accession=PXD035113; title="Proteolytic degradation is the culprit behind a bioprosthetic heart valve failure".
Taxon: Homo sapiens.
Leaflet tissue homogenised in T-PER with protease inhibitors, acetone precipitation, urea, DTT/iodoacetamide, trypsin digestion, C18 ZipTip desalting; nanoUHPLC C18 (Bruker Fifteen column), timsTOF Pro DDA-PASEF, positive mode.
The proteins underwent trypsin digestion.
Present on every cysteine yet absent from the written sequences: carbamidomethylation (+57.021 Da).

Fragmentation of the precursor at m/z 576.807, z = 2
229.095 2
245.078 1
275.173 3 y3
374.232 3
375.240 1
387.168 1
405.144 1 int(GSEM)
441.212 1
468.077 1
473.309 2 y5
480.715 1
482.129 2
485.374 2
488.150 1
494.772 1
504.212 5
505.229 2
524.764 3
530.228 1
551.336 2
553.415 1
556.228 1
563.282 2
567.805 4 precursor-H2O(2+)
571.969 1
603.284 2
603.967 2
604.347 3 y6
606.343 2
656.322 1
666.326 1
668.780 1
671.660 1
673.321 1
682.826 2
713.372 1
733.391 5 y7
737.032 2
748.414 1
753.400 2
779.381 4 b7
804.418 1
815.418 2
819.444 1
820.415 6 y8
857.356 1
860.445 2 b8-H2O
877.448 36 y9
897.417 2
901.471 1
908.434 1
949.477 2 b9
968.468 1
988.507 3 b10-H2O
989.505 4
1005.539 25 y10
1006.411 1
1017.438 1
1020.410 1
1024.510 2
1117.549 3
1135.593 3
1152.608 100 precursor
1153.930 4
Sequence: FKGSEMVVAGK - 99%
Intensity explained: 69%; Bond coverage: 9 of 10; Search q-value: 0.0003; Source protein: Inter-alpha-trypsin inhibitor heavy chain H4 (ITIH4, Q14624); Protein positions: 486-496; Organism: Homo sapiens; Neutral mass: 1151.599 Da; Residues whose order the peaks leave open: G10-K11